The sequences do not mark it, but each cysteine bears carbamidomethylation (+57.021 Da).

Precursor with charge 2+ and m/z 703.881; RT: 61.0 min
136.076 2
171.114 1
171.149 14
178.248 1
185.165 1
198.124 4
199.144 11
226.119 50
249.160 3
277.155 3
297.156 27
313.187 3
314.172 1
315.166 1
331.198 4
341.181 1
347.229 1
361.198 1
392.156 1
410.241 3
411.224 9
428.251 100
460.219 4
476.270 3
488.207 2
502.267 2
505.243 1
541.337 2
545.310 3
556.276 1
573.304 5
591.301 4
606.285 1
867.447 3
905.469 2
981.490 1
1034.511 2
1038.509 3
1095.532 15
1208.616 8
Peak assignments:
347.229 y3+
476.270 y4+
591.301 y5+
867.447 y7+
981.490 y8+
1038.509 y9+
1095.532 y10+
1208.616 y11+
199.144 b2+
171.149 a2+
392.156 int(GGNY)
136.076 Y immonium
Top candidate: VVIGGNYIDETVK, 0.99
Modified residues: none
Share of listed intensity explained: 22%
Cleavages seen: 8 of 12
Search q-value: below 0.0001

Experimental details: The sample originates from Moorella thermoacetica ATCC 39073. Conditions of this sample: strain: ATCC 39073. Enzymatic digestion was performed using trypsin. Fragmentation: HCD; instrument: Orbitrap Fusion Lumos.